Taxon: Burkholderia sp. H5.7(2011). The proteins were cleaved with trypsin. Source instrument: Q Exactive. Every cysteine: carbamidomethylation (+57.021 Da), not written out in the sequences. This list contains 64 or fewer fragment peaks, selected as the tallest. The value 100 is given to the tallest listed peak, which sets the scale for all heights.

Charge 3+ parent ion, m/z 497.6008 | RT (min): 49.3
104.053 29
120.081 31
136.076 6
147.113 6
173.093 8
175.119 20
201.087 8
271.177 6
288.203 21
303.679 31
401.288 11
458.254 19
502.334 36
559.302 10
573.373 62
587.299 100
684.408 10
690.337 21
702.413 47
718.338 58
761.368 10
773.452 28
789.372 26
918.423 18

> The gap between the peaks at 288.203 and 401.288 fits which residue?
Gap of 113.085 observed, consistent with residue mass 113.084 for leucine or isoleucine (L/I).

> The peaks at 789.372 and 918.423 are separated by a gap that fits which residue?
The interval measures 129.051 and matches glutamate (E), residue mass 129.043.

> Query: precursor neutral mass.
In daltons, 1489.781, from (m/z − 1.00728) × 3.

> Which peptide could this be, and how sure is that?
  RGLMEMAEATILR [firm, 99%]

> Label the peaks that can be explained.
m/z 587.299: b5
m/z 573.373: y5
m/z 718.338: b6
m/z 702.413: y6
m/z 502.334: y4
m/z 104.053: immonium M
m/z 773.452: y7
m/z 789.372: b7
m/z 288.203: y2
m/z 175.119: y1
m/z 458.254: b4
m/z 918.423: b8
m/z 401.288: y3
m/z 684.408: y6-H2O
m/z 559.302: a5
m/z 173.093: internal-AT
m/z 201.087: internal-AE
m/z 271.177: y2-NH3

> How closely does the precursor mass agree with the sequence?
The error is +4.1 ppm, given a calculated m/z of 497.5988.